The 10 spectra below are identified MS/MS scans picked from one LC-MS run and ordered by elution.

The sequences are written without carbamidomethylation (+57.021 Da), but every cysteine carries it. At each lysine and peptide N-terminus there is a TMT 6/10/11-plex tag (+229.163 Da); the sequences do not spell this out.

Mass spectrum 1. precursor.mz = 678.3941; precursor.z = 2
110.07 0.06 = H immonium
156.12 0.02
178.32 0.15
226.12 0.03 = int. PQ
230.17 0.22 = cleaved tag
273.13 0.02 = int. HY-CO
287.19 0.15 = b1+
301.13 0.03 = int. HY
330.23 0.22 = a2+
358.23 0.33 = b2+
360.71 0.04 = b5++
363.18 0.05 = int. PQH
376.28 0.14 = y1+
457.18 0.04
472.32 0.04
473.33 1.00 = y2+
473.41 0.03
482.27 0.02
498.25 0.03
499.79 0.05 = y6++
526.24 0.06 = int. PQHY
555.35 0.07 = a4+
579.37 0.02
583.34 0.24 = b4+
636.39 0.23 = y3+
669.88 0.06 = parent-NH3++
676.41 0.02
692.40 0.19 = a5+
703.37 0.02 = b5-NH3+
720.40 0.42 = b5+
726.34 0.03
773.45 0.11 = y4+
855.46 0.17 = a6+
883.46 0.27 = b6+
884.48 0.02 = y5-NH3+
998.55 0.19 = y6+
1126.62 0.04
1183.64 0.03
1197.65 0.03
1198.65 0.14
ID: GAPQHYPK
Reliability: very strong, 99%

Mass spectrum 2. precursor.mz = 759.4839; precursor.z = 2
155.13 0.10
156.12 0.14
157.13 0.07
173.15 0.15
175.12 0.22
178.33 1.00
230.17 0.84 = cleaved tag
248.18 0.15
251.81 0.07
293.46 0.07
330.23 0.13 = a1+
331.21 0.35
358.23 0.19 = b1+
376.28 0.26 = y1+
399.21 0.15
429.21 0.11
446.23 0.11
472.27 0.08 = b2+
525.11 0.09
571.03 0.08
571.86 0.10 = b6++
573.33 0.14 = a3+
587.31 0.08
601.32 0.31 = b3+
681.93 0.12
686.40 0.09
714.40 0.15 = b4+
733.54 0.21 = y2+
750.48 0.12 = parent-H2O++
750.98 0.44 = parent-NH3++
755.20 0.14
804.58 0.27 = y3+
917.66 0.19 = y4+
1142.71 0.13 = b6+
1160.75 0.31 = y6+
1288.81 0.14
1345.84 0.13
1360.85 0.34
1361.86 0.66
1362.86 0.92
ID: QNEIAKK
Reliability: very strong, 99%

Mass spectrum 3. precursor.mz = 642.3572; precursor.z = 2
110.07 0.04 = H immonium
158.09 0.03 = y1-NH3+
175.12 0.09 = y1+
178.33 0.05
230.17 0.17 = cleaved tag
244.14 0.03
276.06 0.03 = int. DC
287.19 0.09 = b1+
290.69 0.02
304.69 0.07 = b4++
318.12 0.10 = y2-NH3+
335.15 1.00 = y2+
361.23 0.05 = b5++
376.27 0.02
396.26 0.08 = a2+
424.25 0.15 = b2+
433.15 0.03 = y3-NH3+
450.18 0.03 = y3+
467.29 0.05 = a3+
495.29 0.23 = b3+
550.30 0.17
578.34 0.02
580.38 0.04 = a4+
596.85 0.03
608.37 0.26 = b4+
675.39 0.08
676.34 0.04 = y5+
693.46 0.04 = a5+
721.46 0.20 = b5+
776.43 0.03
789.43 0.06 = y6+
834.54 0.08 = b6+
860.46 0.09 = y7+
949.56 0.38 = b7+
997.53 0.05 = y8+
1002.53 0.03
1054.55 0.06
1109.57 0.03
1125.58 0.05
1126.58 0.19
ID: GHALLIDCR
Reliability: very strong, 99%

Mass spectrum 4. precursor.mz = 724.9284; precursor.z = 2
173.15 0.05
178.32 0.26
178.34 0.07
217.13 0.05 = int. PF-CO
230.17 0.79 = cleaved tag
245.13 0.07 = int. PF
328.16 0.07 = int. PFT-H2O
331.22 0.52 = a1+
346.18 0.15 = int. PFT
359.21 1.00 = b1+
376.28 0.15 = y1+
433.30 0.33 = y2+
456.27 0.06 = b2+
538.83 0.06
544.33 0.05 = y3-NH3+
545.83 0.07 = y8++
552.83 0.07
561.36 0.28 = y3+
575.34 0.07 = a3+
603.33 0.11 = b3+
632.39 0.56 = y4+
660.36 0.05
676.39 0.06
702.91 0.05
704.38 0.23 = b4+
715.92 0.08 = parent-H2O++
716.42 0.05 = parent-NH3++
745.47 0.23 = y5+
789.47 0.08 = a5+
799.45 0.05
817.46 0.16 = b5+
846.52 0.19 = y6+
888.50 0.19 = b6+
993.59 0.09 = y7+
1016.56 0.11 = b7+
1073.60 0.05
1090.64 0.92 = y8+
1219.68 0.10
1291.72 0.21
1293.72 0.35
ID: EPFTIAQGK
Reliability: very strong, 99%

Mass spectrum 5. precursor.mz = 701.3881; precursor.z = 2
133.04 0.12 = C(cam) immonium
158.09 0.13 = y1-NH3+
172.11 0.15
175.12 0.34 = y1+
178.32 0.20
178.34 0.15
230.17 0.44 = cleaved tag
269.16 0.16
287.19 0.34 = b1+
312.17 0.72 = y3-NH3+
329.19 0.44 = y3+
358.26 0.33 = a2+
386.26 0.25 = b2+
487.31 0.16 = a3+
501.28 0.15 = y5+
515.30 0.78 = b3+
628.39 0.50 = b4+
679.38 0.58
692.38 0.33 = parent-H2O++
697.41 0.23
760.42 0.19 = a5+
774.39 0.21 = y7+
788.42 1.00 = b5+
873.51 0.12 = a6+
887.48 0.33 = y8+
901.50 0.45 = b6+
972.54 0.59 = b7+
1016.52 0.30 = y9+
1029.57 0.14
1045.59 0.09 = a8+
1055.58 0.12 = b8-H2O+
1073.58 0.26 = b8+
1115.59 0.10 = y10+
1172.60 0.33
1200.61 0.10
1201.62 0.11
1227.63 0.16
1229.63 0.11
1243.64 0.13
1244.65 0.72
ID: GVEICIATPGR
Reliability: very strong, 99%

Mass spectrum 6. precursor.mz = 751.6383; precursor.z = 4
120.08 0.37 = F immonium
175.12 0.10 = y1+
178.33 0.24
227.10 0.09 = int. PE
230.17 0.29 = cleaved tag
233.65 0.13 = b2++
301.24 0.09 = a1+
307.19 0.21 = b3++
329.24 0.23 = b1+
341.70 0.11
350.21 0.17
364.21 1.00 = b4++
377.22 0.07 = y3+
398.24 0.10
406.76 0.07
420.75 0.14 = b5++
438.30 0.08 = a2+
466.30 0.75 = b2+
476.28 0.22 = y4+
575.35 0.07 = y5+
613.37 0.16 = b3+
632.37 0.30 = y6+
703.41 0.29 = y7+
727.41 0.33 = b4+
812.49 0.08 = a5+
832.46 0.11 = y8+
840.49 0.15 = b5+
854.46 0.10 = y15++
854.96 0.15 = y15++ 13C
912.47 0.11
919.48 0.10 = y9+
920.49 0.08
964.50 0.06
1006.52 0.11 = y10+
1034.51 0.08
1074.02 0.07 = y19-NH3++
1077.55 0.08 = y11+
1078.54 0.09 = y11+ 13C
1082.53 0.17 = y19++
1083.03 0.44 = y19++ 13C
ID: VHFNLPEDDKGSEASSEAGVVTTR
Reliability: very strong, 99%

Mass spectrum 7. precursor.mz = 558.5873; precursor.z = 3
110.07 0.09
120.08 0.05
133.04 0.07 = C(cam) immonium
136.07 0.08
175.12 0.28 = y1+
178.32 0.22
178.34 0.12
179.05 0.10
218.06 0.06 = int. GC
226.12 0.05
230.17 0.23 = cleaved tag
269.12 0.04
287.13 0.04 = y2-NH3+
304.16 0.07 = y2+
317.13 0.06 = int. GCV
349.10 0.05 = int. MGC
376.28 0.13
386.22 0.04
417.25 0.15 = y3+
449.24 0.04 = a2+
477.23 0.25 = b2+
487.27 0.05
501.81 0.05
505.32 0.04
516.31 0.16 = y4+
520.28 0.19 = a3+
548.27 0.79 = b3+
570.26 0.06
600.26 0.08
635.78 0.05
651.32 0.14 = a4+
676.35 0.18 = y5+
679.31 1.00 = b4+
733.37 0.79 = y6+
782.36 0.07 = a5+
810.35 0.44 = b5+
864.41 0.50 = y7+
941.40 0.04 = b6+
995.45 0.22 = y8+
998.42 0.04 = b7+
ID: SCAMMMGCVIER
Reliability: very strong, 99%

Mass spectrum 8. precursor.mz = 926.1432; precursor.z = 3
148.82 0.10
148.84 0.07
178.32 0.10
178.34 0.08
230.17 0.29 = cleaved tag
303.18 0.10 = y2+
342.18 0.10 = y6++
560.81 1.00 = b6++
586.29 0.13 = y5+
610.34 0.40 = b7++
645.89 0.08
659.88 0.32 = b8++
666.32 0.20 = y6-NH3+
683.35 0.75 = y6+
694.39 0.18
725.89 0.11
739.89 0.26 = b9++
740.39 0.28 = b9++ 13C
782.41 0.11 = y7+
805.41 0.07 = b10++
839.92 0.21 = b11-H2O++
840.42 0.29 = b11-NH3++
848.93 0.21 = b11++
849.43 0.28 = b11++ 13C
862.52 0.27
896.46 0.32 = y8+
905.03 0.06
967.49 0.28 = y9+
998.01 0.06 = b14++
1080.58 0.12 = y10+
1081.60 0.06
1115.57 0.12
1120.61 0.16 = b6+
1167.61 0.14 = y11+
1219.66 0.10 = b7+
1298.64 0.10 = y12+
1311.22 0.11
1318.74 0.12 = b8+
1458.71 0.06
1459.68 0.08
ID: KEMSADVVCMSLANVPPGEQR
Reliability: very strong, 99%

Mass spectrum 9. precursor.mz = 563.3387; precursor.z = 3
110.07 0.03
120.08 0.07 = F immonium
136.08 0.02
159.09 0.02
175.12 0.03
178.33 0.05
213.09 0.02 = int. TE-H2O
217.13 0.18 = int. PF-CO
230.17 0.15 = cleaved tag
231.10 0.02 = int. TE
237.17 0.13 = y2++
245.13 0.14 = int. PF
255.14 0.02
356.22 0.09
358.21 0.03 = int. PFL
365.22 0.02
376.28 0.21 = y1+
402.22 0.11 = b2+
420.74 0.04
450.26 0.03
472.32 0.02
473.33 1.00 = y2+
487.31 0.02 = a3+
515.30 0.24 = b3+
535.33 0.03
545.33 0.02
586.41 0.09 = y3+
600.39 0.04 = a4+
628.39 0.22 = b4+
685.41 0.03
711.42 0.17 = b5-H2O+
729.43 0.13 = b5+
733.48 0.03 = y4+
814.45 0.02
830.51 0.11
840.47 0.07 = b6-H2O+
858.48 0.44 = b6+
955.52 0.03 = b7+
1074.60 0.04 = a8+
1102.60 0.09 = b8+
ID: GDLITEPFLPK
Reliability: very strong, 99%

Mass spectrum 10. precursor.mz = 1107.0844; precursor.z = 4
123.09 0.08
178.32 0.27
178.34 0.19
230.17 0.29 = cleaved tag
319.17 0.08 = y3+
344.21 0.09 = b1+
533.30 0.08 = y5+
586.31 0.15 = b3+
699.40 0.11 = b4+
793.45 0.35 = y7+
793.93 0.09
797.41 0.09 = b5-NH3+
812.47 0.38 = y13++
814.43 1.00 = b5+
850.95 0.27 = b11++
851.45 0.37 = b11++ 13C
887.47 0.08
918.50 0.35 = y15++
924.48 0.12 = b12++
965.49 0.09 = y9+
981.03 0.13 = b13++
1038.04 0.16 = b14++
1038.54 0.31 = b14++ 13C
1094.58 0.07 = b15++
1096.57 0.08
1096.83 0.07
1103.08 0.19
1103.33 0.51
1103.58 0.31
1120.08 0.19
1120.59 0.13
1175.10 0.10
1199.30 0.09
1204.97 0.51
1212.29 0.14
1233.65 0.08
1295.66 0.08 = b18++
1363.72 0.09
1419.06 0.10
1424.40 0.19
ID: NNQLDPTSKEDFLNICIEPDTISKGDFITIGSR
Reliability: strong, 90%

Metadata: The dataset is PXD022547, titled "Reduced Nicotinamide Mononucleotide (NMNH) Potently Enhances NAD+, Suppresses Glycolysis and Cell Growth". Origin (species): Homo sapiens. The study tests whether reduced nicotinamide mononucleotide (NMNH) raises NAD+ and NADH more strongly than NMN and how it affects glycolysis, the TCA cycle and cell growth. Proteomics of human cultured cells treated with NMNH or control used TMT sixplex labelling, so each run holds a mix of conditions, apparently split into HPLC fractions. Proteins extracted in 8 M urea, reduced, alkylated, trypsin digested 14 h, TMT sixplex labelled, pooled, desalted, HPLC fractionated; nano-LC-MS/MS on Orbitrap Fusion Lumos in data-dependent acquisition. The sample: material: cultured cells. The proteins underwent trypsin digestion. Acquisition details: instrument Orbitrap Fusion Lumos, fragmentation HCD.